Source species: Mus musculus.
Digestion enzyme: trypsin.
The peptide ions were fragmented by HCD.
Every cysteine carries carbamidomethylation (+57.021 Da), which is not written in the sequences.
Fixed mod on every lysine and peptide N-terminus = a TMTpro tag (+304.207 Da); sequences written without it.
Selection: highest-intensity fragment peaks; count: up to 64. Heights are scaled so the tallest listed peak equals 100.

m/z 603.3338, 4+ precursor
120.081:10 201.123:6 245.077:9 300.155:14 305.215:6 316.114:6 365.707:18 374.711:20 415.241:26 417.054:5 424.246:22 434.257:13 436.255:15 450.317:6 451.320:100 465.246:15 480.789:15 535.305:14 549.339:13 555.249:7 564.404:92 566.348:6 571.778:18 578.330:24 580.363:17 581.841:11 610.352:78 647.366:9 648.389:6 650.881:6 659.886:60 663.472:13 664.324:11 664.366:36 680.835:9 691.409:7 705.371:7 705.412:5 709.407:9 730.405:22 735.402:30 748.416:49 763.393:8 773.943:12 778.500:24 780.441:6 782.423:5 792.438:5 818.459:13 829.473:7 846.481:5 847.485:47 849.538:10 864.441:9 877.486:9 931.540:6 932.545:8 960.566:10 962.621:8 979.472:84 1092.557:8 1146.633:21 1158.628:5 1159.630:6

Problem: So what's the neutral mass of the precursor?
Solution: Applying (m/z − 1.00728) × 4 yields 2409.306 Da.

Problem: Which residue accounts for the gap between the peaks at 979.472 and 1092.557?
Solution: The gap comes to 113.085. The residue that fits is leucine or isoleucine (L/I), residue mass 113.084.

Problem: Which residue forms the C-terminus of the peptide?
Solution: Residue: lysine (K).

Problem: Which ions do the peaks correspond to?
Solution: 451.32 = y1 +K, 580.36 = y2 +E, 792.44 = y4 +PD, 581.84 = y7++ +TLR, 610.35 = y8++ +G, 659.89 = y9++ +V, 773.94 = y11++ +DI, 436.26 = b1 +M, 549.34 = b2 +L, 664.37 = b3 +D, 735.40 = b4 +A, 864.44 = b5 +E, 979.47 = b6 +D, 1092.56 = b7 +I, 650.88 = y9-H2O++, 245.08 = int(ED), 300.16 = int(LDA), 316.11 = int(DAE), 305.22 = whole tag

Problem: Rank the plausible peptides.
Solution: MLDAEDIVGTLRPDEK 99%

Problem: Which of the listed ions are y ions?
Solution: y1, y2, y4, y7, y8, y9 and y11.